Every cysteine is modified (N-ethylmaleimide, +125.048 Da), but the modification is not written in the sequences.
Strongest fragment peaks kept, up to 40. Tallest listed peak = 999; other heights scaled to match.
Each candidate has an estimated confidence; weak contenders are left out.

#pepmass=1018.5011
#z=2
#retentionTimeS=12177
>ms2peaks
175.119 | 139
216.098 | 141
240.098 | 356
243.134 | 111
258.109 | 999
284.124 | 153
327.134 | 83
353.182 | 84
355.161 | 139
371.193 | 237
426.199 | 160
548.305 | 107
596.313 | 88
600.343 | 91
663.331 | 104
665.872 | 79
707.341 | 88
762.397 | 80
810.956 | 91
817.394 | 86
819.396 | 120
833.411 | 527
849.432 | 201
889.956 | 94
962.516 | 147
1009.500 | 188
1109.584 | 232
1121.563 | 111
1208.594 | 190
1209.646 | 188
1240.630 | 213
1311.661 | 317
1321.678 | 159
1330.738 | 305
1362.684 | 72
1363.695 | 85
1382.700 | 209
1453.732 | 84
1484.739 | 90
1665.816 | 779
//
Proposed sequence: [+42.0106]-SQLPDAAAMFLSVDADSKK (0.80)
Fragment assignments:
| m/z | ion |
|---|---|
| 240.10 | b2-H2O |
| 258.11 | b2 |
| 284.12 | internal PDA |
| 353.18 | b3-H2O |
| 355.16 | internal PDAA |
| 371.19 | b3 |
| 426.20 | internal PDAAA |
| 548.31 | y5 |
| 663.33 | y6 |
| 707.34 | b7-H2O |
| 762.40 | y7 |
| 833.41 | y16^2+ |
| 849.43 | y8 |
| 889.96 | y17^2+ |
| 962.52 | y9 |
| 1009.50 | precursor-H2O^2+ |
| 1109.58 | y10 |
| 1240.63 | y11 |
| 1311.66 | y12 |
| 1382.70 | y13 |
| 1453.73 | y14 |
| 1665.82 | y16 |

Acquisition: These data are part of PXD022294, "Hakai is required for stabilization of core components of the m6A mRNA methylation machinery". The sample was prepared from Drosophila melanogaster. Sample conditions: strain: S2R+; material: cells; genotype: control knockdown (lacZ dsRNA). Protease: trypsin. Fragment spectra were generated by HCD and measured on Q Exactive Plus.